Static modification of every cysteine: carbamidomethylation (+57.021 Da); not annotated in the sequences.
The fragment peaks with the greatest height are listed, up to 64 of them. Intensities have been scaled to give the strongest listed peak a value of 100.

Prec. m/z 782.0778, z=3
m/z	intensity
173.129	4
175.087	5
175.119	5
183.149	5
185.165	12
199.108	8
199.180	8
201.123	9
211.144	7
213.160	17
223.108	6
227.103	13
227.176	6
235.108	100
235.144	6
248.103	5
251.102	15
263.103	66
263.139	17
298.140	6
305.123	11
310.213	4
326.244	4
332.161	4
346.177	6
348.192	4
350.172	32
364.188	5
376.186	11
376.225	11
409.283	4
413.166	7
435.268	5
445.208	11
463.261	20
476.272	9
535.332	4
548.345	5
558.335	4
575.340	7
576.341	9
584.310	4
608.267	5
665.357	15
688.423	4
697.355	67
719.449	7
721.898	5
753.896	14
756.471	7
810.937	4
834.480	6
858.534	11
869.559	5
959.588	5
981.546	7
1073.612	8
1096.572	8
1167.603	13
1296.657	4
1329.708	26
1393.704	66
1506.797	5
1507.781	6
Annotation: 535.332 -> y4 | 719.449 -> y6 +AL | 834.480 -> y7 +D | 981.546 -> y8 +F | 1096.572 -> y9 +D | 1167.603 -> y10 +A | 584.310 -> y10^2 | 1296.657 -> y11 +E | 1393.704 -> y12 +P | 697.355 -> y12^2 | 1506.797 -> y13 +L | 753.896 -> y13^2 | 263.103 -> b2 +DF | 376.186 -> b3 +L | 1329.708 -> y12-CH4SO | 665.357 -> y12-CH4SO^2 | 721.898 -> y13-CH4SO^2 | 445.208 -> b4-H2O | 608.267 -> b5-H2O | 235.108 -> a2 | 348.192 -> a3 | 173.129 -> int. LS-CO | 183.149 -> int. LP-CO | 185.165 -> int. VL-CO | 199.108 -> int. PE-CO | 199.180 -> int. LL-CO | 201.123 -> int. LS | 211.144 -> int. LP | 213.160 -> int. VL | 223.108 -> int. SY-CO | 227.103 -> int. PE | 227.176 -> int. LL | 235.144 -> int. YV-CO | 251.102 -> int. SY | 263.139 -> int. YV | 298.140 -> int. PEA | 326.244 -> int. VLL | 332.161 -> int. ALM(ox) | 346.177 -> int. LSY-H2O | 350.172 -> int. SYV | 364.188 -> int. LSY | 376.225 -> int. YVL | 413.166 -> int. PEAD
Top hit: DFLSYVLLPEADFDALM(ox)LKK (prob. 99%)
Molecular formula: C110H170N22O32S; Calculated monoisotopic mass: 2343.2072 Da; Explained intensity: 82%; Bond coverage: 11 of 19; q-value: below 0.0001; Protein: Annexin (Esi_0133_0048, D7FJE4); Taxon: Ectocarpus siliculosus; Observed mass: 2343.212 Da; Residues whose order the peaks leave open: D1-F2, S4-L7, A15-L16, M17-K20

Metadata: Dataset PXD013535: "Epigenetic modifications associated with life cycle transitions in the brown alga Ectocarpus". The material is from Ectocarpus siliculosus. The sample: strain: Ec32; material: histones from isolated nuclei; extract: acid-extracted histones, SDS-PAGE gel band, protease digest. The proteins underwent trypsin digestion. Instrument used: Q Exactive HF-X. Fragmentation used: HCD.